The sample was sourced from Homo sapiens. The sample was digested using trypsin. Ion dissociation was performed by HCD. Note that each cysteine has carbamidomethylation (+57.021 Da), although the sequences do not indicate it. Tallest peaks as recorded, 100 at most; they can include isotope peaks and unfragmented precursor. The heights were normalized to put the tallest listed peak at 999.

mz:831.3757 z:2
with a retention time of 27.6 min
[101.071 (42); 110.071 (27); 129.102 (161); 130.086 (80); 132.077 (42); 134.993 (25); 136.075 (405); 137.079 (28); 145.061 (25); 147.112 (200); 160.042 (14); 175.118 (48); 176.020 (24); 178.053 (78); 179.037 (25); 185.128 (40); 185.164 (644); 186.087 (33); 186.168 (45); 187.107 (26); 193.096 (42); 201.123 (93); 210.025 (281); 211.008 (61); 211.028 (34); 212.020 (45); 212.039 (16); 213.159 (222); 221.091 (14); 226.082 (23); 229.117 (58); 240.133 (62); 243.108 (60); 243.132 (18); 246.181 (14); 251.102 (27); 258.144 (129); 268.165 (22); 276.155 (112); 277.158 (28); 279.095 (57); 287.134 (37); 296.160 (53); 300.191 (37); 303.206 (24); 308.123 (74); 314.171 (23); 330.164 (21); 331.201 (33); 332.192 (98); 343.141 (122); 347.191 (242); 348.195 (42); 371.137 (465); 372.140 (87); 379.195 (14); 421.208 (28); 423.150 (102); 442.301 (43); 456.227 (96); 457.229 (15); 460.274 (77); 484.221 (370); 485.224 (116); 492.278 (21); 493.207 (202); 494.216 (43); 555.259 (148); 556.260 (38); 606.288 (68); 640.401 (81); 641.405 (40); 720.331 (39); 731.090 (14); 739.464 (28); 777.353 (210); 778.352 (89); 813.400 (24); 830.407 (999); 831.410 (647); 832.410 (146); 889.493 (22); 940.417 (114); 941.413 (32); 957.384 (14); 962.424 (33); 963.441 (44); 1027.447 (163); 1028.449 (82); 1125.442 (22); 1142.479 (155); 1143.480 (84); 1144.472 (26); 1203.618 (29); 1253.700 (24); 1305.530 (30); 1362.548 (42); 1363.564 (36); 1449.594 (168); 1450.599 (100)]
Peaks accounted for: 147.112 -> y1 +K, 276.155 -> y2 +Q(+0.98), 493.207 -> y4 +CG, 606.288 -> y5 +I, 720.331 -> y6 +N, 777.353 -> y7 +G, 940.417 -> y8 +Y, 1027.447 -> y9 +S, 1142.479 -> y10 +D, 1305.530 -> y11 +Y, 1362.548 -> y12 +G, 1449.594 -> y13 +S, 213.159 -> b2 +LV, 300.191 -> b3 +S, 129.102 -> y1-H2O, 130.086 -> y1-NH3, 258.144 -> y2-H2O, 1125.442 -> y10-NH3, 185.164 -> a2, 145.061 -> SG internal, 187.107 -> VS internal, 193.096 -> GY-CO internal, 221.091 -> GY internal, 251.102 -> SY internal, 279.095 -> YD internal, 308.123 -> SGY internal, 423.150 -> SGYD internal, 136.075 -> immonium Y, 137.079 -> immonium Y isotope, 186.168 -> a2 isotope, 277.158 -> y2 isotope, 778.352 -> y7 isotope, 941.413 -> y8 isotope, 1028.449 -> y9 isotope, 1143.480 -> y10 isotope, 1450.599 -> y13 isotope
Sequence: LVSGYDSYGNICGQ(+0.98)K, probability 99%
Theoretical neutral mass: 1660.7403 Da
Explained intensity: 42%
Backbone bonds with an ion: 12 of 14
Species: Homo sapiens
Precursor neutral mass: 1660.737 Da
Stretches of unproven order: L1-V2, C12-G13